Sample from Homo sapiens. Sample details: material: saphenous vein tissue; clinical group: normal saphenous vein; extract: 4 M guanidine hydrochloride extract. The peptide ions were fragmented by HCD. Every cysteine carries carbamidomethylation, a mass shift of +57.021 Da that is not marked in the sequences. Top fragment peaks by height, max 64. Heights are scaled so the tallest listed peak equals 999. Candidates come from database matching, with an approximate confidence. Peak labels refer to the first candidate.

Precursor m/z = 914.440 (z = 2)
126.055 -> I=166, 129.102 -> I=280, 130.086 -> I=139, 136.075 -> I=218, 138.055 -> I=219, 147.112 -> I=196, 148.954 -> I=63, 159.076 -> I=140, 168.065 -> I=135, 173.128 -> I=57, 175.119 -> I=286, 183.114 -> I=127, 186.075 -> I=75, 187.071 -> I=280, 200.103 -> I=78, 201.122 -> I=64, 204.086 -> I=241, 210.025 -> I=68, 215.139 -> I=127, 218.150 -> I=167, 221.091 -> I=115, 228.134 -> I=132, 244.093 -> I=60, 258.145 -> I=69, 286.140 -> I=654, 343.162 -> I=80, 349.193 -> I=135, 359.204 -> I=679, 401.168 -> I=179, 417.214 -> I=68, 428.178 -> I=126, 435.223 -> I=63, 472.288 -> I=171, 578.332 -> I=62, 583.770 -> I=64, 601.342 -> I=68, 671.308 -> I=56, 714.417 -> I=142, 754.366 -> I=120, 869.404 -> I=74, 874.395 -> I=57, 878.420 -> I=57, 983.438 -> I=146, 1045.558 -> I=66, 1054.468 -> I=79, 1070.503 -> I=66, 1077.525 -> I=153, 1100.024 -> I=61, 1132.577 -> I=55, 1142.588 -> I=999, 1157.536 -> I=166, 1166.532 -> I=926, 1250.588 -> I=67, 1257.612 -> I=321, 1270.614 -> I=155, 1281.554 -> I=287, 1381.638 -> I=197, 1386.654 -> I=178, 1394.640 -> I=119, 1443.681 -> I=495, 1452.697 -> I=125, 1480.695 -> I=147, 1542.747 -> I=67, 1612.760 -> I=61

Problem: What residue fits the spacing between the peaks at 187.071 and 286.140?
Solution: The gap is 99.069, which matches valine (V), residue mass 99.068.

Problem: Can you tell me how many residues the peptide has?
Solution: The peptide has 17 residues.

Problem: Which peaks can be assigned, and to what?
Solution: y1 175.119, y3 359.204, y4 472.288, y6 714.417, y10 1142.588, y11 1257.612, y12 1386.654, y13 1443.681, y14 1542.747, b2 187.071, b3 286.140, a2 159.076, a3 258.145, VGED internal 401.168, PMAELE internal 671.308

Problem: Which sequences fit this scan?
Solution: GEVVGEDPMAELEIPSR
Posterior probability: 0.99

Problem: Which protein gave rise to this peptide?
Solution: Cartilage intermediate layer protein 1 (CILP, O75339), residues 590 to 606.